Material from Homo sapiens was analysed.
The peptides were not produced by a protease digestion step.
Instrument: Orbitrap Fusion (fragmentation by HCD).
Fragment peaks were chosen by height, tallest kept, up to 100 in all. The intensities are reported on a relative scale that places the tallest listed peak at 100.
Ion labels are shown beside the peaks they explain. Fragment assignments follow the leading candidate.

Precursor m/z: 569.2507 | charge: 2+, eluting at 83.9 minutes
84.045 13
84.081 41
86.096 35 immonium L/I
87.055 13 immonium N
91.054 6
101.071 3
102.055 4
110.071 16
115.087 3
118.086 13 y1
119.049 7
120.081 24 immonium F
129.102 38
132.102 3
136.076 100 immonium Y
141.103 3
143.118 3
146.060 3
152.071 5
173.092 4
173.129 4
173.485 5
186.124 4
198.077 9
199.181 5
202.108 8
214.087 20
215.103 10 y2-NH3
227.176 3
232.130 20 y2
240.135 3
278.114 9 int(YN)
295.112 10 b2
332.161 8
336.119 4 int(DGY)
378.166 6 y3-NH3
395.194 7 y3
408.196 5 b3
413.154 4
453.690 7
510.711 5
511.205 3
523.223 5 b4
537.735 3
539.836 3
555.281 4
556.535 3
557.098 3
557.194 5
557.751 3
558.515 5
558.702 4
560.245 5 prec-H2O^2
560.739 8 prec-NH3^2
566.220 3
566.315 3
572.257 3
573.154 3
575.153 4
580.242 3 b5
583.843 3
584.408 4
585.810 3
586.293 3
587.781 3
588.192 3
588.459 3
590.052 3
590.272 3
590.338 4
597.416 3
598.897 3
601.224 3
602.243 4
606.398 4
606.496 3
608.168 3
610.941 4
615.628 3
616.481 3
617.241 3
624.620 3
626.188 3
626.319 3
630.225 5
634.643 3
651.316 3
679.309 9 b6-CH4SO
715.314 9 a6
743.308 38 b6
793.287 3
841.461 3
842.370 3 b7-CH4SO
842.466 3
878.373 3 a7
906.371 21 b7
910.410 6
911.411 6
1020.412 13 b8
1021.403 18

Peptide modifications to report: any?
The answer is yes: oxidation on M2.

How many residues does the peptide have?
9 amino acid residues.

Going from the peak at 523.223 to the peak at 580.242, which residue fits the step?
The two peaks differ by 57.019; this matches glycine (G), residue mass 57.021.

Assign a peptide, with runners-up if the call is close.
FM[Oxidation]IDGYYNV
Match confidence: 99%

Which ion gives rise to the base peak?
m/z 136.076 is immonium Y: the immonium ion of tyrosine.